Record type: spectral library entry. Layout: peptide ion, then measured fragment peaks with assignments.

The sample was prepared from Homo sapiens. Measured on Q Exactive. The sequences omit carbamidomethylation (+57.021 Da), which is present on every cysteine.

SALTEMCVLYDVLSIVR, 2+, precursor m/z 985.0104
136.0754  0.19 immonium Y, 175.1188  0.57 y1, 215.1386  0.23 int. LT
231.0969  0.18 int. TE, 246.1559  0.37, 255.1087  0.24
272.1348  0.15, 274.1876  0.17 y2, 355.1976  0.24 b4-H2O
359.2399  0.45, 373.2085  0.21 b4, 474.3040  0.47 y4
484.2409  0.31 b5-H2O, 488.2817  0.49, 502.2526  0.17 b5
587.3902  0.19 y5, 601.3658  0.60, 610.3326  0.39
615.2766  0.15 b6-H2O, 681.4055  0.32, 686.4600  0.38 y6
709.3983  0.72, 730.4103  0.45, 752.4410  0.20
780.4368  0.43, 801.4849  0.46 y7, 865.5267  0.25
893.5085  0.84, 964.5421  0.90 y8, 968.1306  0.52
980.5037  0.78, 1051.2074  0.15, 1077.6293  1.00 y9
1176.6964  0.59 y10, 1336.7296  0.75 y11, 1467.7631  0.70 y12
1596.8461  0.33, 1597.8291  0.30, 1697.8700  0.16 y14
1698.8712  0.20 y14 M+1
Confidence: 99%

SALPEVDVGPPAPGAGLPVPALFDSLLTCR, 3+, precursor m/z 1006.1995
226.1190  0.08 int. APG, 227.1028  0.13 int. PE, 266.1492  0.07 int. PPA
272.1584  0.06 b3, 282.1805  0.15 int. ALP, 283.1400  0.21 int. PGAG
326.1713  0.12 int. PEV, 368.2290  0.17, 396.2249  0.14 int. PGAGL
436.1971  0.13 y3, 441.1983  0.24 int. PEVD, 540.2653  0.11 int. PEVDV
544.2737  0.09 int. PALFD, 548.2816  0.10, 549.2816  0.13 y4
592.3458  0.07, 597.3248  0.12 b6, 605.3040  0.10
646.8362  0.56 y11++, 661.3649  0.12, 718.3885  0.17
749.3968  0.27 y6, 811.4242  0.13 b8, 857.4818  0.10
862.4343  0.12, 864.4268  0.22 y7, 868.4418  0.09 b9
914.5118  0.11, 942.4985  0.08 y18++, 1011.4927  0.32 y8
1075.0734  0.13 y21++, 1124.5756  0.18 y9, 1133.5836  0.19 b12
1144.5581  0.08, 1195.6090  0.07 y10, 1292.6663  1.00 y11
1415.7122  0.11 b16, 1488.7874  0.94 y13, 1528.7899  0.12 b17
1529.7997  0.12 b17 M+1
Confidence: 99%

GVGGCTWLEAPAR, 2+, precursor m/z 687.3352
97.4711  0.14, 110.0714  0.15, 120.0810  0.12
129.1022  1.00 a2, 130.0861  0.07, 136.0755  0.06
147.1128  0.12, 157.0968  0.07 b2, 159.0913  0.21 immonium W
175.1189  0.09 y1, 183.1495  0.16, 201.1227  0.07
204.1345  0.23, 211.1438  0.10, 234.1447  0.08
319.1602  0.18, 343.2084  0.12 y3, 356.0684  0.09
357.0663  0.11, 359.0282  0.11, 360.0282  0.17
361.0254  0.18, 414.2441  0.18 y4, 430.0891  0.09
431.0856  0.12, 432.0858  0.15, 543.2888  0.18 y5
572.3243  0.08, 654.8229  0.09, 655.3242  0.17
656.3749  0.21 y6, 750.3647  0.08, 827.8832  0.06
842.4465  0.10 y7, 943.4900  0.13 y8, 971.4960  0.08
1015.5387  0.19, 1016.5639  0.07, 1103.5177  0.07 y9
1217.5629  0.09 y11
Confidence: 99%

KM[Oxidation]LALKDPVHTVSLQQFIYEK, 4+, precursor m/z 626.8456
173.1283  0.26 int. TV-CO, 201.1226  0.18 int. TV, 226.1547  0.21
257.1389  0.16, 258.1451  0.26 y2-H2O, 276.1580  0.28 y2
371.1191  0.26, 408.7359  0.21 b7++, 417.5686  0.22 b11+++
439.2177  1.00 y3, 473.6003  0.31, 479.6019  0.30 b13+++
552.3015  0.57 y4, 559.9847  0.18 b15+++, 560.3173  0.23 b15+++ M+1
573.3425  0.21 b5, 575.3273  0.21 b10++, 589.8234  0.39
590.3199  0.46, 603.3329  0.18, 657.8491  0.18
666.3762  0.23 b12-H2O++, 675.3851  0.35 b12++, 677.8937  0.16
699.3688  0.95 y5, 700.3611  0.28 y5 M+1, 702.3912  0.28
702.8951  0.36, 709.8915  0.51 b13-H2O++, 718.8984  0.49 b13++
766.4382  0.27 b14-H2O++, 775.4409  0.44 b14++, 809.4131  0.20 y6-H2O
810.3978  0.41 y6-NH3, 827.4259  0.66 y6, 839.4755  0.39 b15++
903.5006  0.19 b16++, 938.4630  0.30 y7-NH3, 955.4893  0.17 y7
1179.6425  0.16 b20++
Confidence: 99%

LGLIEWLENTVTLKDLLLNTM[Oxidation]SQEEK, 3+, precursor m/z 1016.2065
239.1754  0.15, 243.1337  0.15 int. IE, 284.1968  1.00 b3
369.2857  0.25 a4, 397.2809  0.13 b4, 405.1972  0.07 y3
413.2395  0.29 int. GLIE, 429.2138  0.10 int. IEW, 472.2512  0.12
498.3311  0.11 a5, 526.3245  0.12 b5, 599.3172  0.14
620.2872  0.13 y5, 684.4141  0.10 a6, 712.4037  0.18 b6
767.3251  0.08 y6, 825.4833  0.08 b7, 868.3676  0.12 y7
918.4105  0.10 y8-CH4SO, 982.4129  0.32 y8, 1031.5021  0.11 y9-CH4SO
1047.0413  0.11 y18++, 1095.4984  0.28 y9, 1111.5657  0.22 y19++
1136.1093  0.09 y20-CH4SO++, 1168.1052  0.20 y20++, 1168.6095  0.32 y20++ M+1
1208.5834  0.16 y10, 1229.1558  0.13 y21-CH4SO++, 1252.6489  0.10
1253.1323  0.10, 1261.1506  0.27 y21++, 1293.6832  0.11 y22-CH4SO++
1294.1732  0.23 y22-CH4SO++ M+1, 1316.6715  0.09 y22-H2O++, 1325.6735  0.35 y22++
1382.7178  0.15, 1436.6921  0.15 y12, 1564.7836  0.09 y13
1778.9172  0.11 y15
Confidence: 99%

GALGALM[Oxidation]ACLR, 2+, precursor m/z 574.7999
84.0448  0.05, 84.0809  0.08, 86.0968  1.00 immonium L/I
101.0713  0.24 a2, 102.0554  0.19, 110.0713  0.07
120.0805  0.10, 129.0659  0.25 b2, 129.1027  0.08
147.1131  0.10, 156.5425  0.05, 169.0603  0.06
171.8453  0.05, 175.1183  0.08 y1, 186.0866  0.09
197.1284  0.06, 199.1816  0.06, 211.2583  0.05
229.0986  0.05, 242.1498  0.12 b3, 258.1084  0.13
321.1298  0.12, 332.1990  0.05, 370.2074  0.08 b5
519.2691  0.14 y4, 561.3409  0.08, 632.3687  0.07
666.3013  0.20 y5, 674.4436  0.11, 715.3872  0.10 y6-CH4SO
745.4772  0.13, 779.3920  0.18 y6, 786.4095  0.06
843.4460  0.16 y8-CH4SO, 850.4239  0.12 y7, 889.2784  0.05
892.5429  0.09, 907.4485  0.21 y8, 918.5129  0.05
1008.1514  0.06
Confidence: 99%